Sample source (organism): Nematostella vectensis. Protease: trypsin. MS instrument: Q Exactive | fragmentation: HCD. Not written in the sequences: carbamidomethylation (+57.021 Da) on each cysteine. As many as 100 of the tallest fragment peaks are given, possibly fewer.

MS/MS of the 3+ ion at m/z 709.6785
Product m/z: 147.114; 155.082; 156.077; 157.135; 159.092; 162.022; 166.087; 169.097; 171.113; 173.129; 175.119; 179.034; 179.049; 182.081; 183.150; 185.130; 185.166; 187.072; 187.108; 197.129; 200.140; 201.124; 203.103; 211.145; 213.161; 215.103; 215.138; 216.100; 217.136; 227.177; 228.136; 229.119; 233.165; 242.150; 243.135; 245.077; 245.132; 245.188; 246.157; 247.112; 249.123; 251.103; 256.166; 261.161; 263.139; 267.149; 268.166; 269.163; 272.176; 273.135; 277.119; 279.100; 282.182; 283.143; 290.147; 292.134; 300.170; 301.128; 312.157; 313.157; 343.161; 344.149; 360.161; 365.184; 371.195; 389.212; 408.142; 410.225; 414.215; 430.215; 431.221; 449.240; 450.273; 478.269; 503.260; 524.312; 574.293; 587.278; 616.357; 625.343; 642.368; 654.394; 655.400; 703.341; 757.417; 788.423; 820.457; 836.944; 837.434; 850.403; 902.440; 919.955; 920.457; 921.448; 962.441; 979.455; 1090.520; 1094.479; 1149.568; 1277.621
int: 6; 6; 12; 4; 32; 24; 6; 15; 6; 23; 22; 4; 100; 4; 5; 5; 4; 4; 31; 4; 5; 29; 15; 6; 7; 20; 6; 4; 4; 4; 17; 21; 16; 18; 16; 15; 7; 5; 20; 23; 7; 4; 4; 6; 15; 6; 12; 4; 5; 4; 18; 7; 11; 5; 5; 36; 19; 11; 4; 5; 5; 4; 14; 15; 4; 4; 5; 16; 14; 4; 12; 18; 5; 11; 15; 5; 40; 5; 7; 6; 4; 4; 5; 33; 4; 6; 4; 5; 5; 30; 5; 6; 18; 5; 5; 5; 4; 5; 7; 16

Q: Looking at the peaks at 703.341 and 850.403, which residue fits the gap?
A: It works out to 147.062, which fits phenylalanine (F) (residue mass 147.068).

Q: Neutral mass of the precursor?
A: 2126.014 Da, which is the difference m/z − 1.00728 multiplied by 3.

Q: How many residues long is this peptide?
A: Residue count: 18.

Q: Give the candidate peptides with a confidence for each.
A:
- QPVGLFYDLDEFEANVDR	99%

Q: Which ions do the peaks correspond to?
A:
175.119 y1 +R
290.147 y2 +D
389.212 y3 +V
503.260 y4 +N
574.293 y5 +A
703.341 y6 +E
850.403 y7 +F
979.455 y8 +E
1094.479 y9 +D
642.368 b6
920.457 b8 +YD
1277.621 b11 +LDE
962.441 y8-NH3
365.184 b4-NH3
478.269 b5-NH3
625.343 b6-NH3
902.440 b8-H2O
344.149 internal-DLD

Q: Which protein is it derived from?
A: Orn/DAP/Arg decarboxylase 2 N-terminal domain-containing protein (NEMVEDRAFT_v1g237274, A7SHW6), residues 33 to 50.

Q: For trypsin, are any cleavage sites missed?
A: The peptide contains none.